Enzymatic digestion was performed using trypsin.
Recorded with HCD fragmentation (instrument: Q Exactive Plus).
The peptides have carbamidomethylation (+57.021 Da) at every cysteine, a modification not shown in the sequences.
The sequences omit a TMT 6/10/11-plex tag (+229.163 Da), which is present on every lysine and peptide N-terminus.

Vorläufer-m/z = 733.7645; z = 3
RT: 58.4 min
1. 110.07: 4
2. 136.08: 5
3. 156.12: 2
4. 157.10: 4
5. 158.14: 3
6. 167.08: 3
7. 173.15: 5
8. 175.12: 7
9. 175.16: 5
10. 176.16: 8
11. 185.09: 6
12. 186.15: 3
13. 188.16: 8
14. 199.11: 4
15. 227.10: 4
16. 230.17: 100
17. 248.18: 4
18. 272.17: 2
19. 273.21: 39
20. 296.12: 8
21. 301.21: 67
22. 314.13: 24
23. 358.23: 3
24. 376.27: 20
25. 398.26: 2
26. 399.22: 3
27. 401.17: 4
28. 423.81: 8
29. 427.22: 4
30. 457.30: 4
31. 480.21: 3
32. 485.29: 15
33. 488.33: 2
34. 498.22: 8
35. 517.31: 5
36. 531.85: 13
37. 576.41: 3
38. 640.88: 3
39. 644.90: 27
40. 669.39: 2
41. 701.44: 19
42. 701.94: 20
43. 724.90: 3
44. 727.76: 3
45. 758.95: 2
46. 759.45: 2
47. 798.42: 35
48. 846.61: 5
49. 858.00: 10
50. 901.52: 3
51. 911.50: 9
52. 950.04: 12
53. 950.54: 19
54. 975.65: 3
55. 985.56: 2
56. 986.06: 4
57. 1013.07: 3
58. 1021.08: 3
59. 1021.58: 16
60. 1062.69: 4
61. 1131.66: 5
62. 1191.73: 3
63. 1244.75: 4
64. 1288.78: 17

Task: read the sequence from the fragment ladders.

The 3+ precursor at m/z 733.7645 corresponds to a neutral mass of 2198.272 Da.

y ladder, read from the C-terminal end, beginning with water plus a proton (19.018):
y1 376.27: +357.25 = K(+229.16)
y3 846.61: +470.34 = a gap (could be K(+229.16) + L/I, in either order)
y4 975.65: +129.04 = E
y5 1062.69: +87.04 = S
y6 1191.73: +129.04 = E
y7 1288.78: +97.05 = P
From the end of the y ladder to the whole peptide (MH+): 910.50 = unidentified residues

The b series goes from the N-terminus, and its starting value is a proton (1.007):
b1 301.21: +300.20 = A with the terminal +229.16
b2 398.26: +97.05 = P
b3 485.29: +87.03 = S
b 798.42: +313.13 = unidentified residues
b 911.50: +113.08 = L/I

So far the sequence reads APS(313.13 Da)LPESE(470.34 Da)K, with masses in place of the unread parts. Mass does not tell L from I, so L stands for either.

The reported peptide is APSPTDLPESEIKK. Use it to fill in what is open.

313.13 = PTD (calculated 313.127)
470.34 = IK(+229.16) (calculated 470.342)
Total: 2198.277 Da calculated, 2198.272 Da from the precursor.

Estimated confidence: high, 99%
Annotation:
- intact tag, 230.17
- b1, 301.21
- a1, 273.21
- b6, 798.42
- y7^2+, 644.90
- int. PTD, 314.13
- y1, 376.27
- y8^2+ M+1, 701.94
- y8^2+, 701.44
- y13^2+ M+1, 950.54
- y7, 1288.78
- b3, 485.29
- y5^2+, 531.85
- y13^2+, 950.04
- y11^2+, 858.00
- b7, 911.50
- int. PTD-H2O, 296.12
- int. PSPTD, 498.22
- y3^2+, 423.81
- int. PS, 185.09
- y3, 846.61
- y5, 1062.69
- int. PT, 199.11
- int. PS-CO, 157.10
- int. PE, 227.10
- int. SPTD, 401.17
- int. PTDL, 427.22
- a3, 457.30
- int. PS-H2O, 167.08
- prec-H2O^3+, 727.76
- y6, 1191.73
- y4, 975.65
- y12^2+, 901.52
- y9^2+ M+1, 759.45
- y4^2+, 488.33
- y9^2+, 758.95
- b2, 398.26